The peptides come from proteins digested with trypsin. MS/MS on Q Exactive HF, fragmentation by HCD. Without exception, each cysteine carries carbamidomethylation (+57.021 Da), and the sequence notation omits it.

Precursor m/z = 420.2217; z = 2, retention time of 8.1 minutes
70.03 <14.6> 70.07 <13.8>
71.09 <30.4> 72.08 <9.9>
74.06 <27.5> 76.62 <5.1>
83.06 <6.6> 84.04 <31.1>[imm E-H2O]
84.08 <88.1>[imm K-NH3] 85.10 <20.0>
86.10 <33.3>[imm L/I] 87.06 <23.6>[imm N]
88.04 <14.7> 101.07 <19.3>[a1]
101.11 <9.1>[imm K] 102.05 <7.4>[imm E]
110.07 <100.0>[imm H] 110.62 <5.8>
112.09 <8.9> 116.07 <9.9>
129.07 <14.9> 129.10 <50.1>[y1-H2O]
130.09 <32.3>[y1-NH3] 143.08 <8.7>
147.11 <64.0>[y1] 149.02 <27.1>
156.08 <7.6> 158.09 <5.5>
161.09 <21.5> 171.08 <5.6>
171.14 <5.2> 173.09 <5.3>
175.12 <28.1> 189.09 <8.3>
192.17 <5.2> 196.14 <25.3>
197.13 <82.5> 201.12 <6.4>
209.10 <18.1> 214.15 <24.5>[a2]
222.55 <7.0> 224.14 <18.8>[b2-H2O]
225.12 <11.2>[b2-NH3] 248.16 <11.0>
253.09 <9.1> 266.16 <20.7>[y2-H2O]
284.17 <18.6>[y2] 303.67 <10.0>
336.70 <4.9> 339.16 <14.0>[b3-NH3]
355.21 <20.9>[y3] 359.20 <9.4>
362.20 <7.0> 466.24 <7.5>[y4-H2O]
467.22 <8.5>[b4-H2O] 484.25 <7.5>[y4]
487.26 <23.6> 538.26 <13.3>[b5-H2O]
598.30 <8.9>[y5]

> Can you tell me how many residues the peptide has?
Length: 7 residues.

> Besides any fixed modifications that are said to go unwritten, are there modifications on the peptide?
No.

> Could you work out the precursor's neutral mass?
It is 838.429 Da, since (m/z − 1.00728) × 2 gives that value.

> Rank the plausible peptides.
1. QLNEAHK (firm)

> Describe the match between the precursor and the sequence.
The computed m/z is 420.2221; the error is therefore -1.0 ppm.

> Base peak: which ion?
Ion imm H is the peak at m/z 110.07: the immonium ion of histidine.

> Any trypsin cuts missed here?
It has none.